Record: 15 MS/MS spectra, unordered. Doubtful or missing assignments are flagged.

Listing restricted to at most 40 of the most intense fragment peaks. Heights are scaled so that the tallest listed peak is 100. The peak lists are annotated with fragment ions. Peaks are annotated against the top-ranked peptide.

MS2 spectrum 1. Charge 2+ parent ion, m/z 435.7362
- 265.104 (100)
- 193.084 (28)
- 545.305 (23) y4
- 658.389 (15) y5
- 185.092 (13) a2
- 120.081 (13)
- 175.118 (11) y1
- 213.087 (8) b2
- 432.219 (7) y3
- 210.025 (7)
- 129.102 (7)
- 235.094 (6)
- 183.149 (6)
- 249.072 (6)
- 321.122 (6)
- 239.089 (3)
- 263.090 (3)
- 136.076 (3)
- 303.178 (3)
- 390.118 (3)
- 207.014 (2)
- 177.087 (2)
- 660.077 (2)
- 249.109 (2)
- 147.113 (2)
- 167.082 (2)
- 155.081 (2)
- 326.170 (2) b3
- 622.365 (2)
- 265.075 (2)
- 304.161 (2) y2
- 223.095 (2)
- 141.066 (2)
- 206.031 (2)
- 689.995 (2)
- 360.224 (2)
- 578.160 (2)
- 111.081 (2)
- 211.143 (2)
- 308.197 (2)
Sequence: DPLLQER 0.99
Mods: none; Share of listed intensity explained: 26%

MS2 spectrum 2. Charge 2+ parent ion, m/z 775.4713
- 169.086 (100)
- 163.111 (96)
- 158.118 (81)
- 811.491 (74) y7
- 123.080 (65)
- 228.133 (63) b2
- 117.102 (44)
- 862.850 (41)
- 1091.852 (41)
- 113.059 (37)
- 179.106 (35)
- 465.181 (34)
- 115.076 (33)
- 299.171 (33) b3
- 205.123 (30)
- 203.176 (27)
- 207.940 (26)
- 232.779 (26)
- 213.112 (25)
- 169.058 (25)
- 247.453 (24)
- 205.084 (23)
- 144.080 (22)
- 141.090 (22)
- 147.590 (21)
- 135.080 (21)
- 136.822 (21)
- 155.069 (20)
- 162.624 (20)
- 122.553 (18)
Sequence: VQAVEIVPLEVVVR 0.60

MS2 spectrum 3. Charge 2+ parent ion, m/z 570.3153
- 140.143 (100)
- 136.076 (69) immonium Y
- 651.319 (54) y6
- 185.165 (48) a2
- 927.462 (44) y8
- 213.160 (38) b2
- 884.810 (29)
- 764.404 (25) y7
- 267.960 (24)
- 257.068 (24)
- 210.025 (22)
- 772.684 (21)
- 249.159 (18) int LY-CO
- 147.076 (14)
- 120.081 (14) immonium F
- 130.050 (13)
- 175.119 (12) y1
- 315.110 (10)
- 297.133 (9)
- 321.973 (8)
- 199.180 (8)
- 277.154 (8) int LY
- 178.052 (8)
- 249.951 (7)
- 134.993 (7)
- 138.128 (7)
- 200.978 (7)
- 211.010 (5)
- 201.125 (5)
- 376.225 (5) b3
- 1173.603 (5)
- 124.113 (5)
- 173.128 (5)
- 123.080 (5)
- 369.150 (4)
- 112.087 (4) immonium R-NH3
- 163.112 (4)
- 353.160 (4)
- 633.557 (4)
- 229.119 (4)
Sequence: VLYLGNTFGR 0.90
Mods: none; Share of listed intensity explained: 48%

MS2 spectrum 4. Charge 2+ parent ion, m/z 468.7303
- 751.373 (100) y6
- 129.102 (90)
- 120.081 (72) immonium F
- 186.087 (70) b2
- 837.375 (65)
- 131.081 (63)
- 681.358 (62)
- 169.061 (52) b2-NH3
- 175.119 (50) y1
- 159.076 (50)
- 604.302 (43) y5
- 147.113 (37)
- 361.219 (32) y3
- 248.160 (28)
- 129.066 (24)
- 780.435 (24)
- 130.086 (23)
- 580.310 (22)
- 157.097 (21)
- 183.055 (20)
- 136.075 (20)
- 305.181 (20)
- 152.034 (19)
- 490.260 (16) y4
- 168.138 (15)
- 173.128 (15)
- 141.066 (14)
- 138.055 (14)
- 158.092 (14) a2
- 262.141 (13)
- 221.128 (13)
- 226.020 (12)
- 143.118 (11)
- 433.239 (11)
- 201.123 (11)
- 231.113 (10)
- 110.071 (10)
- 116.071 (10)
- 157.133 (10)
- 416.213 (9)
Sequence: GQFNESVR 0.99
Mods: none; Share of listed intensity explained: 37%

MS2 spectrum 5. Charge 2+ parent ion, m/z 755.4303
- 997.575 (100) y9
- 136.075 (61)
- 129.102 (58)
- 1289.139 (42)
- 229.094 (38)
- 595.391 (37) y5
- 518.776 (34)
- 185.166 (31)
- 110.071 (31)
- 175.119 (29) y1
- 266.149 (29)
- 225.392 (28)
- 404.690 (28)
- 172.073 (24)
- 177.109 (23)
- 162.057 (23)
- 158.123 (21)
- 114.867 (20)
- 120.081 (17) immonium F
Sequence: KGQAQPFGTPPLLR 0.60

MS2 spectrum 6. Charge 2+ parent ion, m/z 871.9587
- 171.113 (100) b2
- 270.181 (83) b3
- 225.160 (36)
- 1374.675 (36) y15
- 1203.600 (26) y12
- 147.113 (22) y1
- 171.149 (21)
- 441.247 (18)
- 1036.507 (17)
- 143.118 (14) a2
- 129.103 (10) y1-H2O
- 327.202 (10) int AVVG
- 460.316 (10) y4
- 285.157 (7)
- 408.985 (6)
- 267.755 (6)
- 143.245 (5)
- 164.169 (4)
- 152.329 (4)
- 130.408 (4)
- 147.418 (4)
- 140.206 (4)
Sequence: VAVVGGGPAGSC(cam)AAETLVK 0.90
Mods: carbamidomethylation on C12; Share of listed intensity explained: 69%

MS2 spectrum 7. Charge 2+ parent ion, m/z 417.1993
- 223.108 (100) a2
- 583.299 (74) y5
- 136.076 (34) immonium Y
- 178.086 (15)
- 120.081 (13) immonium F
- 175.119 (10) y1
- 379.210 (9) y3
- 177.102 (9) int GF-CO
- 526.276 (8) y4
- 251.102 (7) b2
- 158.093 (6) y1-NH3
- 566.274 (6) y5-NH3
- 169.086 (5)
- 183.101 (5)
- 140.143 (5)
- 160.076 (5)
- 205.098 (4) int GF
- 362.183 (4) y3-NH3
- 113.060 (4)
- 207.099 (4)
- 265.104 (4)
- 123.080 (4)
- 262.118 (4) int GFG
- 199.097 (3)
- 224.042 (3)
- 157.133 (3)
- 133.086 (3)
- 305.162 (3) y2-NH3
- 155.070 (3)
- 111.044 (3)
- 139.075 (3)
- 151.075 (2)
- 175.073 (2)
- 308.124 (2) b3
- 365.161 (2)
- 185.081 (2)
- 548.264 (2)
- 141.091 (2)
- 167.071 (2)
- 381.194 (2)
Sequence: SYGFGFR 0.95
Mods: none; Share of listed intensity explained: 77%

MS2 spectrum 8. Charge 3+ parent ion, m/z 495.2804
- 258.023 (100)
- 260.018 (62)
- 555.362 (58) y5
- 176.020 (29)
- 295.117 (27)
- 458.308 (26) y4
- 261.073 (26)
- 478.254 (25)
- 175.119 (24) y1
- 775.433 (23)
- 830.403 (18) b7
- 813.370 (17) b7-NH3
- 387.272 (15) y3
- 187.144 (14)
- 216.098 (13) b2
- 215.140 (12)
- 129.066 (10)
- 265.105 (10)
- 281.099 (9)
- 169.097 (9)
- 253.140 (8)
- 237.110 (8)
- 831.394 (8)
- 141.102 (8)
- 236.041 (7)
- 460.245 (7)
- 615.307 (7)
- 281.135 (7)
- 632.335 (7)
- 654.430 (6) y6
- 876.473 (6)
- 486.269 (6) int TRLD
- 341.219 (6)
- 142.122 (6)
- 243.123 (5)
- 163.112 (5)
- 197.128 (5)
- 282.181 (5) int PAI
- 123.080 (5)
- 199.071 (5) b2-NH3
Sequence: TNETRLDVPAIVR 0.99
Mods: none; Share of listed intensity explained: 30%

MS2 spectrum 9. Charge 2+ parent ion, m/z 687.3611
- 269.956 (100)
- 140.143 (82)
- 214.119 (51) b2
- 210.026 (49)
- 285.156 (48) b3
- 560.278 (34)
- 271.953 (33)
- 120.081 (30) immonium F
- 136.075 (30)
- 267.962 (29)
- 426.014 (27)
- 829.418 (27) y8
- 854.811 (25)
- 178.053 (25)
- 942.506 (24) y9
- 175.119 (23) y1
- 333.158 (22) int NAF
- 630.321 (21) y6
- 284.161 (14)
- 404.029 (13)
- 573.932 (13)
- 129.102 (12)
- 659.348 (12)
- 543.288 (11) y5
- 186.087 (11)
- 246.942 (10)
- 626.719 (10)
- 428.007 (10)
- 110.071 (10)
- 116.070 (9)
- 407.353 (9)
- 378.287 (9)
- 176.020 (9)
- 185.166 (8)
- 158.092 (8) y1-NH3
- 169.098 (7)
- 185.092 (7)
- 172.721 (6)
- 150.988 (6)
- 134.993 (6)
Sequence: VNAFLAQSPEAAR 0.99
Mods: none; Share of listed intensity explained: 30%

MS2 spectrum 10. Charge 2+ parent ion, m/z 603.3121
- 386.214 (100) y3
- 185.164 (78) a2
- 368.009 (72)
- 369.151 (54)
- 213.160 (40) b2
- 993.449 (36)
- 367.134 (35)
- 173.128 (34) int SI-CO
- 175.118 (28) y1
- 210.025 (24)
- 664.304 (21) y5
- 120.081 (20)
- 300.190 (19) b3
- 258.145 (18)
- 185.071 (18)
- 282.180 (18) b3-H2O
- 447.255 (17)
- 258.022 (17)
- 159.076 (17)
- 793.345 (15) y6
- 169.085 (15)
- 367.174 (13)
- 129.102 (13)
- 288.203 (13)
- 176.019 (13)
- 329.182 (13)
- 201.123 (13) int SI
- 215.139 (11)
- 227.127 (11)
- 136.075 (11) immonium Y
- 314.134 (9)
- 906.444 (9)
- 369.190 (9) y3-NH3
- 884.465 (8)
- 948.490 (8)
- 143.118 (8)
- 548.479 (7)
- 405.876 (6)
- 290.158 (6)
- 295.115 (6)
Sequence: IVSIEYDPNR 0.99
Mods: none; Share of listed intensity explained: 44%

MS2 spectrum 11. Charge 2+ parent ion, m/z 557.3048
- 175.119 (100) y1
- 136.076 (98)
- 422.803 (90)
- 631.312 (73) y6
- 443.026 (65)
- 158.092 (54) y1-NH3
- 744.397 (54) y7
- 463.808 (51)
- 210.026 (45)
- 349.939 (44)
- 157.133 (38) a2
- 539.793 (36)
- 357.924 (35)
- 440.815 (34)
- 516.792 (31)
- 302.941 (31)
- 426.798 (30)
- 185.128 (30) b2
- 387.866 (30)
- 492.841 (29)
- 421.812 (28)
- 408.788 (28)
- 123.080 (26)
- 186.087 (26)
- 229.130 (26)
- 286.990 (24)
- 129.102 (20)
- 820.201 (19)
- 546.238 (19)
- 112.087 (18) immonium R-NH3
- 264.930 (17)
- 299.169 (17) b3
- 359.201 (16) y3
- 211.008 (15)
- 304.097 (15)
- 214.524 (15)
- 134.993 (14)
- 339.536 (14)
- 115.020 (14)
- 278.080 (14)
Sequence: LANAISANPSR 0.99
Mods: none; Share of listed intensity explained: 29%

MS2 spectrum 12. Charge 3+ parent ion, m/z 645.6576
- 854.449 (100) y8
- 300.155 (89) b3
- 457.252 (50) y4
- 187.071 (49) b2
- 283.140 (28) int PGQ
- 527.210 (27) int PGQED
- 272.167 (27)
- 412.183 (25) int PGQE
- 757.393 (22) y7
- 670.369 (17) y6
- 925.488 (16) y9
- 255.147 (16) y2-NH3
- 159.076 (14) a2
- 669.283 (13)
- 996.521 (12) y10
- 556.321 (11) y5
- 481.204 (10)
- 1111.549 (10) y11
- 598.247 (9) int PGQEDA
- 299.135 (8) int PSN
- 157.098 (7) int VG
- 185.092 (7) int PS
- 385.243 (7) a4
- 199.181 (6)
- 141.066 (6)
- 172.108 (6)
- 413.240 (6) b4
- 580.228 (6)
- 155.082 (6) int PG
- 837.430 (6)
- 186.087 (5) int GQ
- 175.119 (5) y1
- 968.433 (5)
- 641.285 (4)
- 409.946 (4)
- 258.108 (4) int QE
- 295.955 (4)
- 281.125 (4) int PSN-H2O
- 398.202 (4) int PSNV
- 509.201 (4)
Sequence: GEIIPGQEDAAPSNVGQPR 0.99
Mods: none; Share of listed intensity explained: 85%

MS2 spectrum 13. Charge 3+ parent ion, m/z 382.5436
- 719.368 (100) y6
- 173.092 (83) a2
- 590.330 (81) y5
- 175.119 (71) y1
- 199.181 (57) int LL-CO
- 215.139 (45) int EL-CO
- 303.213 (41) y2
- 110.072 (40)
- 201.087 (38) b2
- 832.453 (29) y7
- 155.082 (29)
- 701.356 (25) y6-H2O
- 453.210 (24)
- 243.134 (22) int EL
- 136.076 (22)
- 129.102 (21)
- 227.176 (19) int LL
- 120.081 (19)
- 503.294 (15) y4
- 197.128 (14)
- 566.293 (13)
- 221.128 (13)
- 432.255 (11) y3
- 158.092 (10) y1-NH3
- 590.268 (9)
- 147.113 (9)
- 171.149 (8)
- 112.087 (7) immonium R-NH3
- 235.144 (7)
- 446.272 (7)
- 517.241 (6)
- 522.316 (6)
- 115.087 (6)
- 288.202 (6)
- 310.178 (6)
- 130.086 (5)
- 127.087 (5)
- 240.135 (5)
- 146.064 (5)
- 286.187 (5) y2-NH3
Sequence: AELLESAEKR 0.99
Mods: none; Share of listed intensity explained: 70%

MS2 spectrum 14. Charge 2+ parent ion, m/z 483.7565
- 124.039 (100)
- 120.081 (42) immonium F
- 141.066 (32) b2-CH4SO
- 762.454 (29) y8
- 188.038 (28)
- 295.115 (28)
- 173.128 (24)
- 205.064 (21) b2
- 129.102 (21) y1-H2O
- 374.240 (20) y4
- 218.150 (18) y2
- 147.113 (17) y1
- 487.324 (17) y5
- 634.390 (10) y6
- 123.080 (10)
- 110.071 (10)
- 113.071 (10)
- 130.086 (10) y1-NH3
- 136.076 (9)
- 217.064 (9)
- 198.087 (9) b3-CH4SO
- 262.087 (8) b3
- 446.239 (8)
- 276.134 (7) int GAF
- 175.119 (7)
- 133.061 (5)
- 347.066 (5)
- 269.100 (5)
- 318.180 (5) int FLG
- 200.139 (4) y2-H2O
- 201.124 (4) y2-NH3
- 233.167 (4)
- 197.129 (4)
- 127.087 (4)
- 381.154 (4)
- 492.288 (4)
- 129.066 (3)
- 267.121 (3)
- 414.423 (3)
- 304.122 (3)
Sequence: GM(ox)GAFLGVAK 0.99
Mods: oxidation on M2; Share of listed intensity explained: 49%

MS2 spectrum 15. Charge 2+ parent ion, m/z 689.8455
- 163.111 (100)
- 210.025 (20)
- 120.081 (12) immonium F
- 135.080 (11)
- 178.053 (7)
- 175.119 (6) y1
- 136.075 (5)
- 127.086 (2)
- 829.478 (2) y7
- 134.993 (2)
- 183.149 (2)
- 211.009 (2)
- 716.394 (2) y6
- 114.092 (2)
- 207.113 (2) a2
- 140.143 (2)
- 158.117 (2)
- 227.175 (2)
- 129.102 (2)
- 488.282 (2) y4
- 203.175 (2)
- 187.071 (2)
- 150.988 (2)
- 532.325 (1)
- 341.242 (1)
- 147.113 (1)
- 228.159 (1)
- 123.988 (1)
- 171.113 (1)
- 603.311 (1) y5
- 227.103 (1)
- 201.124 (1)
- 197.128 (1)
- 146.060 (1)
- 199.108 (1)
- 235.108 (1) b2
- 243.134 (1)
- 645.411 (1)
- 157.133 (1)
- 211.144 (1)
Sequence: FSDAELLDALER 0.90
Mods: none; Share of listed intensity explained: 14%

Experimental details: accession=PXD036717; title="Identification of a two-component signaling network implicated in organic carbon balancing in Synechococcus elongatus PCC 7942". Source species: Synechococcus elongatus PCC 7942 = FACHB-805. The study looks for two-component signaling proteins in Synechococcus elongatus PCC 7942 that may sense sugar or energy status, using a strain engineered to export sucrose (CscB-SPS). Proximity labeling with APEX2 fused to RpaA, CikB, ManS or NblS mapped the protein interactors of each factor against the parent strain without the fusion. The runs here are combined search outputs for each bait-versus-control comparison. Digested with trypsin. MS/MS acquired on Q Exactive. Multiply charged fragments may be listed at their singly charged m/z, since the data were charge-deconvoluted.